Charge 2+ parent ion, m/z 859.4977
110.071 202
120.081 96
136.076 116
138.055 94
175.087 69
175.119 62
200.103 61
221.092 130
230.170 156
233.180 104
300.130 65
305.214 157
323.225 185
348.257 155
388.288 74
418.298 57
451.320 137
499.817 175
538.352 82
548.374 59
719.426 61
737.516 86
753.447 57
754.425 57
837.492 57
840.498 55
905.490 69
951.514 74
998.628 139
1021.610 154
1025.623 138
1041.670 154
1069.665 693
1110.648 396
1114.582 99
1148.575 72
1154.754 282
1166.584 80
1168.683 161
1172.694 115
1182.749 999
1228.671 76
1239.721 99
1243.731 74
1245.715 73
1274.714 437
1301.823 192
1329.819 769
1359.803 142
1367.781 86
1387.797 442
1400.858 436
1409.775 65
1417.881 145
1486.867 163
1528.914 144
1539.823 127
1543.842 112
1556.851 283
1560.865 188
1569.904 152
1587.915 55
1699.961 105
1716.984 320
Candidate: [+304.2071]-K[+304.2071]FNALFAQGN, probability 99%
Elemental formula: C67[13C]14H126N16[15N]4O20
Intensity explained: 39%
Backbone bonds with an ion: 7 of 9
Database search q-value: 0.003
From protein: Clathrin heavy chain 1 (Cltc, P11442)
Location: 367-376
Cleavage: one end was not made by the enzyme
Residues the ladder does not order: F2-N3, G9-N10
Peak annotations:
120.081: imm. F
300.130: y3-18
305.214: tag ion
737.516: b1
998.628: b3
1041.670: a4
1069.665: b4
1154.754: a5
1182.749: b5
1301.823: a6
1329.819: b6
1400.858: b7
1528.914: b8

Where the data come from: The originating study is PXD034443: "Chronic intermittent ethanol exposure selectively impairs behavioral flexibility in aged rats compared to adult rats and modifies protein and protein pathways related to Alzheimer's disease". Biological source: Rattus norvegicus. Conditions of this sample: material: hippocampus; time: aged (70 weeks old at start); tmt mix: ethanol gavage and water gavage rats; fraction: 23. Proteins were digested with trypsin. Data were collected on Q Exactive HF.